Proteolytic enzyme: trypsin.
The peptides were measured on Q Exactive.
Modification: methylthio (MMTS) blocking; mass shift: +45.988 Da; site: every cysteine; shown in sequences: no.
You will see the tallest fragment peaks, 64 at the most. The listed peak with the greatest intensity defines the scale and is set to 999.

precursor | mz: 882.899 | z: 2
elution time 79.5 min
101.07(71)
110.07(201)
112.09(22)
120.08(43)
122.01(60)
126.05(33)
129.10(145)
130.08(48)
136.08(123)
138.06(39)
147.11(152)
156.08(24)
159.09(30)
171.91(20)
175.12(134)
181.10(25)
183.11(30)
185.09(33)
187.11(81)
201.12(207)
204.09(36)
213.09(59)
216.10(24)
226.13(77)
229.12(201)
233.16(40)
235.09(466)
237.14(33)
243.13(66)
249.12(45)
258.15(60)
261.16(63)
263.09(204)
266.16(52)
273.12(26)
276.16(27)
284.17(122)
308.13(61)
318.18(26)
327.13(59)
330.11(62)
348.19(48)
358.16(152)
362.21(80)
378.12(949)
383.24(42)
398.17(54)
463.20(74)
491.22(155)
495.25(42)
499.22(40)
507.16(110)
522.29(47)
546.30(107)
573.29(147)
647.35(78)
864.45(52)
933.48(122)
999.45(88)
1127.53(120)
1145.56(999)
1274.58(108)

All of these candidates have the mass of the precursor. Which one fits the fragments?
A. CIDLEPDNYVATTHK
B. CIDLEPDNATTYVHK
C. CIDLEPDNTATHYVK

(B)

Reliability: 0.99
Fragment ions:
110.07  H immonium
122.01  a1
129.10  y1-H2O
136.08  Y immonium
185.09  PD-CO internal
201.12  ID-CO internal
213.09  PD internal
229.12  ID internal
235.09  a2
263.09  b2
266.16  y2-H2O
284.17  y2
327.13  PDN internal
358.16  DLE internal
378.12  b3
383.24  y3
398.17  PDNA internal
499.22  PDNAT internal
546.30  y4
573.29  y10 2+
647.35  y5
933.48  y8
1127.53  y10-H2O
1145.56  y10
1274.58  y11